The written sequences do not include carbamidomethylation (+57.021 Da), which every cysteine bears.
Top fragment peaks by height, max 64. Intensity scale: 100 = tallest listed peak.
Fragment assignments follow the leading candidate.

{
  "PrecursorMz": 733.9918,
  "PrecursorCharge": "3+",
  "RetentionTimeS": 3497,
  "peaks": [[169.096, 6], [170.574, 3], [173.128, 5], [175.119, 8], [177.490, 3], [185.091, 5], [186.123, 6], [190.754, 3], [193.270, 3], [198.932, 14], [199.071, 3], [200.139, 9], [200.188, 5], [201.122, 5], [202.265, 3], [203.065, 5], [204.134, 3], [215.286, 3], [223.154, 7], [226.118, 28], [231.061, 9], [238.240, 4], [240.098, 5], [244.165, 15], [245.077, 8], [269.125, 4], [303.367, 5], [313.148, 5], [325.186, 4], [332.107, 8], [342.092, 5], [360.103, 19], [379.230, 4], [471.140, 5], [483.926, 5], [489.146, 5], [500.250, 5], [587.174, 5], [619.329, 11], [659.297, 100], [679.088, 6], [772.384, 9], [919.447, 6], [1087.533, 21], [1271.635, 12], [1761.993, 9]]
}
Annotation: 169.096 int(PA), 185.091 int(SP), 186.123 y2-H2O, 203.065 int(DD-CO), 204.134 y2, 226.118 int(PQ), 231.061 int(DD), 245.077 b2, 313.148 int(QSP), 325.186 int(IPN), 332.107 a3, 342.092 b3-H2O, 360.103 b3, 471.140 b4-H2O, 489.146 b4, 500.250 int(PSPAF), 659.297 y6, 772.384 y7, 919.447 y8, 1087.533 y10, 1271.635 y12
Peptide call: (+42.01)-SDDEQSPQPSPAFIPNEDGK, 0.90
Molecular formula: C93H138N24O38
Error: -3.1 ppm
Matched intensity: 65%
Organism: Schistosoma mansoni
Observed mass: 2198.954 Da

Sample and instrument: The sample is from Schistosoma mansoni. Conditions of this sample: material: esophageal fragment of adult worm; time: adult, 45 days after mouse infection. Proteolysis: trypsin. MS/MS acquired on Q Exactive HF.